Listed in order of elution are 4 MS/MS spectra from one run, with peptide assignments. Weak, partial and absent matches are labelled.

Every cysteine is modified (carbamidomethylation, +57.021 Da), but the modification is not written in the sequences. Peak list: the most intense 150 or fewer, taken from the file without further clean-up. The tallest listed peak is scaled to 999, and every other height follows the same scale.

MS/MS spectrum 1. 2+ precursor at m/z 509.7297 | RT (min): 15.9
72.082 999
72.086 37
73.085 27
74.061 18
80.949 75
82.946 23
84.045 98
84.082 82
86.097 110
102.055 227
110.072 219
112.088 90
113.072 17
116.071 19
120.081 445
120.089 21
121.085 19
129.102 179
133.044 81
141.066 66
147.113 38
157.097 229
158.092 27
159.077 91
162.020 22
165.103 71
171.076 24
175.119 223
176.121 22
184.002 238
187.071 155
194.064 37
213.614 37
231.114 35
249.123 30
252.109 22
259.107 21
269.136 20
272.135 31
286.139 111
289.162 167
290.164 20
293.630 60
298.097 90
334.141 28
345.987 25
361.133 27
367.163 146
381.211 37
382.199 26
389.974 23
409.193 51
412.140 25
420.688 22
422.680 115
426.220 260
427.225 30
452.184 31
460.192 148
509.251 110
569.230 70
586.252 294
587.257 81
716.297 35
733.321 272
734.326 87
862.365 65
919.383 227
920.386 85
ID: VGEFCHNR [0.99]
Molecular formula: C42H63N15O13S
Calculated mass: 1017.4450 Da
Annotated peaks: 72.082: imm(V), 120.081: imm(F), 586.252: y4+, 733.321: y5+, 426.220: y3+, 157.097: b2+, 102.055: imm(E), 919.383: y7+, 175.119: y1+, 110.072: imm(H), 129.102: a2+, 289.162: y2+, 187.071: int GE, 460.192: y7++, 367.163: y5++, 286.139: b3+, 84.045: imm(E-H2O), 159.077: int GE-CO, 112.088: imm(R-NH3), 298.097: int CH, 734.326: y5+ M+1, 920.386: y7+ M+1, 587.257: y4+ M+1, 133.044: imm(C(cam)), 569.230: y4-NH3+, 862.365: y6+, 293.630: y4++, 409.193: y3-NH3+, 716.297: y5-NH3+, 272.135: y2-NH3+, 427.225: y3+ M+1, 334.141: int GEF, 73.085: imm(V) M+1, 158.092: y1-NH3+, 412.140: int CHN, 176.121: y1+ M+1, 252.109: int HN, 290.164: y2+ M+1, 121.085: imm(F) M+1

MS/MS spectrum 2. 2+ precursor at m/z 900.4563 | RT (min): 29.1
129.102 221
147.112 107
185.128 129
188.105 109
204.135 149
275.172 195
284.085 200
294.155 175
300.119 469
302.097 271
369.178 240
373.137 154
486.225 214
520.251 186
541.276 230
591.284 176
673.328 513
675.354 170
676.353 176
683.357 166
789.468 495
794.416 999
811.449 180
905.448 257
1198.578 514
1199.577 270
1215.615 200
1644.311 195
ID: EGDIAVHGVQPGVHEAGK [0.90]
Molecular formula: C77H122N24O26
Calculated mass: 1798.8962 Da
Annotated peaks: 794.416: y8+, 1198.578: y12-NH3+, 302.097: b3+, 1199.577: y12-NH3+ M+1, 905.448: y9-NH3+, 541.276: y5+, 129.102: y1-H2O+, 486.225: b5+, 284.085: b3-H2O+, 1215.615: y12+, 275.172: y3+, 520.251: int PGVHE, 294.155: int VHG, 204.135: y2+, 185.128: int IA, 147.112: y1+

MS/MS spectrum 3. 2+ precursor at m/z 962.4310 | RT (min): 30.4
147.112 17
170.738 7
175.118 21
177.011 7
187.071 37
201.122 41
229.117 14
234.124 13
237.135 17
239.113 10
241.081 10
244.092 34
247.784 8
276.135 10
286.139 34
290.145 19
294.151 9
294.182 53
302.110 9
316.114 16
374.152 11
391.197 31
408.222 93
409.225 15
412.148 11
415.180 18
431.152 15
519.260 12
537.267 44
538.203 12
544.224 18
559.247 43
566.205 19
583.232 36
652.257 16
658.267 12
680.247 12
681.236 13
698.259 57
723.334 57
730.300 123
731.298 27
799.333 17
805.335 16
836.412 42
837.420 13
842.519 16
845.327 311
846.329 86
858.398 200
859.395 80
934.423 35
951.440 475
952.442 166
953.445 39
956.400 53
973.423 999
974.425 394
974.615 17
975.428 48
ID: MIM[Oxidation]SSYLMDSNYIDPK [0.40]; alternatively M[Oxidation]IMSSYLMDSNYIDPK [0.10]
Annotated peaks (best match): 973.423: b8+, 951.440: y8+, 974.425: b8+ M+1, 952.442: y8+ M+1, 723.334: y12++, 975.428: b8+ M+2, 836.412: y7+, 201.122: int ID-CO, 953.445: y8+ M+2, 934.423: y8-NH3+, 391.197: int NYI, 147.112: y1+, 229.117: int ID, 837.420: y7+ M+1

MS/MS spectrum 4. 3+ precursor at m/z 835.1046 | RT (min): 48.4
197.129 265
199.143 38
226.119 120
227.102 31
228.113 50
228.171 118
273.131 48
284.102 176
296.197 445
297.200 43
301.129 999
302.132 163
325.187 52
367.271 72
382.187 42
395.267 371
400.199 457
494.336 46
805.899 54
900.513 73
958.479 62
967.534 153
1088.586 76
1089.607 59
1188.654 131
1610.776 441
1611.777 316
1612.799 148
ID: YHVPVVVVPEGSASDTHEQAILR [0.60]
Annotated peaks: 301.129: b2+, 400.199: b3+, 296.197: int VPV, 1610.776: y15+, 395.267: int VPVV, 1611.777: y15+ M+1, 197.129: int VP, 302.132: b2+ M+1, 967.534: y8+, 805.899: y15++, 273.131: a2+, 494.336: int PVVVV, 297.200: int VPV M+1, 382.187: b3-H2O+, 199.143: int VV, 227.102: int PE

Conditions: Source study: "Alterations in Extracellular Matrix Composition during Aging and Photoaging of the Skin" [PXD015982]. The analysed material came from Homo sapiens. Sample conditions: material: skin, inner arm (sun-protected); extract: cellular fraction (NaCl/CHAPS). Digestion protease: trypsin. The experiment used LTQ Orbitrap Velos as its mass spectrometer.